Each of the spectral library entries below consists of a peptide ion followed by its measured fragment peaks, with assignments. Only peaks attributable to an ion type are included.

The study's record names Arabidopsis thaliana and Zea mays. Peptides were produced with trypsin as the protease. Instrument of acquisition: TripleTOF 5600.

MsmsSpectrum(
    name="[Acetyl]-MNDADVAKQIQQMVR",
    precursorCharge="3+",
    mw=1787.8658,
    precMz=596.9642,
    mz=[146.066,200.141,230.074,274.194,302.100,357.178,403.133,405.243,416.136,515.787,533.286,644.332,661.350,693.865,751.420,774.433,799.927,885.464,902.497,997.414,1030.578,1101.623,1200.681,1315.698,1501.759,1598.776,1615.814],
    i=[26,25,24,14,19,10,35,24,19,22,40,15,100,25,19,82,14,32,73,17,50,40,40,41,51,31,57],
    annotation=["a1","internal AK","internal ND","y2","internal DAD","internal ADVA","b3","y3","internal NDAD","y8(2+)","y4","y5-NH3","y5","y12(2+)","y13(2+)","y6","y14-NH3(2+)","y7-NH3","y7","b9-H2O","y8","y9","y10","y11","y13","y14-NH3","y14"]
)
Confidence in the match: 0.99

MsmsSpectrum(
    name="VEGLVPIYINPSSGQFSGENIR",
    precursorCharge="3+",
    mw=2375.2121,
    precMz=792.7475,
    mz=[183.151,201.123,211.147,229.124,270.186,277.160,282.147,286.138,286.152,288.204,300.154,371.226,374.209,381.219,385.213,391.197,399.228,402.247,457.204,473.280,487.293,488.258,498.289,588.302,601.331,639.811,675.351,708.432,805.406,822.407,871.494,931.455,933.443,950.462,1007.500,1094.527,1181.546,1260.592,1261.557,1278.588,1375.674,1392.662,1505.692],
    i=[18,20,51,40,22,19,12,65,23,10,18,18,100,13,15,14,84,32,19,10,34,15,40,50,17,24,71,19,14,78,29,12,12,28,63,86,23,11,18,80,21,61,10],
    annotation=["internal PI-CO","a2","internal PI","b2","internal GLV","internal IY","internal EGL-H2O","b3","y5-NH3(2+)","y2","internal EGL","a4","internal PIY","b4-H2O","y3-NH3","internal YIN","b4","y3","internal PSSGQ","internal VPIY","internal PIYI","internal YINP","b5","y5","internal PIYIN","y12(2+)","y6","b7","y7-NH3","y7","b8","y17-NH3(2+)","y8-NH3","y8","y9","y10","y11","y12-H2O","y12-NH3","y12","y13-NH3","y13","y14"]
)
Confidence in the match: 0.99

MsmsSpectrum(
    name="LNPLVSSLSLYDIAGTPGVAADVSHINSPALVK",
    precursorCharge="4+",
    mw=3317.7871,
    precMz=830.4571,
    mz=[228.131,246.186,254.153,282.187,310.215,325.191,357.180,359.271,392.179,410.274,421.242,424.252,438.272,509.344,520.304,527.354,537.346,597.377,607.362,614.395,624.378,693.390,728.442,837.977,841.508,893.496,908.002,908.480,952.511,953.001,960.542,978.573,1065.602,1147.629,1164.669,1187.673,1279.706,1302.724,1350.772,1421.778,1775.976,1832.992],
    i=[36,31,45,21,39,64,21,24,25,33,24,19,44,19,31,39,76,22,20,27,25,30,27,100,47,27,30,23,21,21,33,30,44,20,35,22,31,28,21,34,35,76],
    annotation=["b2","y2","internal PGV","internal PAL","internal PLV","b3","internal DIAG","y3","internal LYD","a4","b4-NH3","internal NPLV","b4","a5","b5-NH3","y5","b5","y6-NH3","b6-NH3","y6","b6","b7-H2O","y7","y17(2+)","y8","b9-H2O","y19-H2O(2+)","y19-NH3(2+)","y20(2+)","y20(2+) isotope","y9-H2O","y9","y10","y11-NH3","y11","b11","y12","b12","y13","y14","y18","y19"]
)
Confidence in the match: 0.99

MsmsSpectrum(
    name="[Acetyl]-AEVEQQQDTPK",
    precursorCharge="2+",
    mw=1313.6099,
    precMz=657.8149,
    mz=[102.058,243.093,244.168,314.176,342.170,345.228,413.708,442.224,460.242,471.216,473.208,571.279,588.319,698.352,699.339,716.346,826.384,827.385,844.428,955.450,956.459,973.443,1072.522],
    i=[41,100,63,27,68,40,14,14,44,32,22,31,31,18,22,31,14,63,67,36,56,91,41],
    annotation=["immonium E","b2","y2","a3","b3","y3","y7-H2O(2+)","y4-H2O","y4","b4","internal QQDT","y5-NH3","y5","y6-H2O","y6-NH3","y6","y7-H2O","y7-NH3","y7","y8-H2O","y8-NH3","y8","y9"]
)
Confidence in the match: 0.99

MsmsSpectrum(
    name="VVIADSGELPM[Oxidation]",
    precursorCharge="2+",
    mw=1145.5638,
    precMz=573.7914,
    mz=[166.055,171.152,199.108,199.147,211.150,263.111,274.110,284.203,300.157,312.229,376.193,383.279,387.188,389.131,399.231,498.299,567.325,585.342,642.357,743.406,753.377,764.349,771.360,771.402,835.333,884.457,948.438],
    i=[6,12,8,15,2,100,7,2,4,11,8,4,3,2,3,5,3,4,4,1,5,2,4,10,2,3,3],
    annotation=["y1","a2","y2-CH4SO","b2","internal LP","y2","internal ADS","internal VIA","internal IAD","b3","y3","b4","internal IADS","internal DSGE","internal VIAD","b5","b6-H2O","b6","b7","a8","b8-H2O","y7","y8-CH4SO","b8","y8","b9","y9"]
)
Confidence in the match: 0.99

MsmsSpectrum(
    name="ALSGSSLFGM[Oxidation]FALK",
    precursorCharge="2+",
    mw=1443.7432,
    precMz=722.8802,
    mz=[185.130,232.096,254.157,260.199,478.312,503.250,561.349,682.352,829.426,942.515,1029.541,1052.587,1116.583,1173.615,1260.638],
    i=[28,28,28,56,42,21,30,63,49,100,49,32,49,63,93],
    annotation=["b2","internal SGS","b3-H2O","y2","y4","b6","y5-CH4SO","y6","y7","y8","y9","y10-CH4SO","y10","y11","y12"]
)
Confidence in the match: 0.99